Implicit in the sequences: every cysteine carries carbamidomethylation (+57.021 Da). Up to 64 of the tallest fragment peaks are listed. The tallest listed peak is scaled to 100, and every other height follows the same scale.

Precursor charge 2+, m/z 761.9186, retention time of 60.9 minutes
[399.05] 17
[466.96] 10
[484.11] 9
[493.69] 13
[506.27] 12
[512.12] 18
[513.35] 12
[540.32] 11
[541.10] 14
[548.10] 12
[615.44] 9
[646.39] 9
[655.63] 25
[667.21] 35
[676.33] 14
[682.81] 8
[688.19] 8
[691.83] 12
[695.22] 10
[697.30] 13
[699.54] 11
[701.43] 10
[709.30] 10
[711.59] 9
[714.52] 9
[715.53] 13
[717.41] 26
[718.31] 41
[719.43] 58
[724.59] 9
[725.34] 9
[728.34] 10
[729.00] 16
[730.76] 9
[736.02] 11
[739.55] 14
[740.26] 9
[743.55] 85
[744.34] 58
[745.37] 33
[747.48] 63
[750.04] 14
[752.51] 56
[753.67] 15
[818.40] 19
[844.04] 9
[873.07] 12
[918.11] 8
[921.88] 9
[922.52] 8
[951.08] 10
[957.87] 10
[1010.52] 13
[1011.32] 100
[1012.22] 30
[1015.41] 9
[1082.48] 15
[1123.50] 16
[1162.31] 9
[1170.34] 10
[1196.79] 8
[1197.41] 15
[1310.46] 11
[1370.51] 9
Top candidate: VLLDAPCSGTGVISK(+6), 0.98
Molecular formula: C59[13C]6H113N17O22S
Error: +3.8 ppm
Explained intensity: 27%
Bonds covered: 7 of 14
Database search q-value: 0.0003
Protein's organism: Mus musculus
Precursor neutral mass: 1521.823 Da
Stretches of unproven order: V1-L2, P6-S8, G9-V12, I13-S14
What each peak is: y10 at 1011.32, prec-18(2+) at 752.51, y7 at 667.21, y10 M+1 at 1012.22, b5 at 512.12, y12 at 1197.41, y11 at 1082.48, y10(2+) at 506.27, y13 at 1310.46, b12 at 1170.34, a5 at 484.11, b14 at 1370.51

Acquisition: Sample: Mus musculus. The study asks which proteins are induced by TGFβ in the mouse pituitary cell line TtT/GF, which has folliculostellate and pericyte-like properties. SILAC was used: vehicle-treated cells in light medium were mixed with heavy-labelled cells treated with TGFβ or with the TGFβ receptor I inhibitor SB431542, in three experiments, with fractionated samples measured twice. The sample: strain: TtT/GF; material: cultured cells; silac mix: vehicle (light) and TGFβ (heavy); fraction: fraction 12. Digestion of the proteins employed trypsin. Run on LTQ Orbitrap. Low-resolution MS/MS; allow 0.5 m/z on fragment masses.